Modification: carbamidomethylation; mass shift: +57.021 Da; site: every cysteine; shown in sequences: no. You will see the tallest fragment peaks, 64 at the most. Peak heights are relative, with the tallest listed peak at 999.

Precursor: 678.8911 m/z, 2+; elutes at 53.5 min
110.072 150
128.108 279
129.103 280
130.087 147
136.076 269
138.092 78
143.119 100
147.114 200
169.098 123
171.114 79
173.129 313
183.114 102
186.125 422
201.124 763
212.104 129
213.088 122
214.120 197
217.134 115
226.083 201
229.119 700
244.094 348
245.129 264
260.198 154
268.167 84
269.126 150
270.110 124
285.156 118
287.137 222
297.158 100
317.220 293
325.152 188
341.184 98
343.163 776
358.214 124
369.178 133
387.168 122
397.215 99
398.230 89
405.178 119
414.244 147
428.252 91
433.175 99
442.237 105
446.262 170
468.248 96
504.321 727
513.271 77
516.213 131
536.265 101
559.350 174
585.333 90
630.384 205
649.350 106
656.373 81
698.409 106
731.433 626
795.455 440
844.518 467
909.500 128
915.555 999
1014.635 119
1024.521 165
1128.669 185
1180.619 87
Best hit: VENVAITALEGLK, probability 99%
Modifications: none
Mass error: +1.2 ppm
Protein: Creatine kinase S-type, mitochondrial (CKMT2, P17540)
Location: 188-200
Organism: Homo sapiens
Order not fixed by the main ion series: V1-E2
Labelled peaks: y1-18 at 129.103, y1-17 at 130.087, int(VA-28) at 143.119, y1 at 147.114, int(VA) at 171.114, int(NV-28) at 186.125, a2 at 201.124, int(NV) at 214.120, int(EN-18) at 226.083, b2 at 229.119, int(EN) at 244.094, y2 at 260.198, int(NVA) at 285.156, y3 at 317.220, b3-18 at 325.152, b3 at 343.163, y4-18 at 428.252, y4 at 446.262, b5 at 513.271, y5 at 559.350, y6 at 630.384, y7 at 731.433, y8 at 844.518, y9 at 915.555, y11 at 1128.669

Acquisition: Source species: Homo sapiens. These are HCD spectra.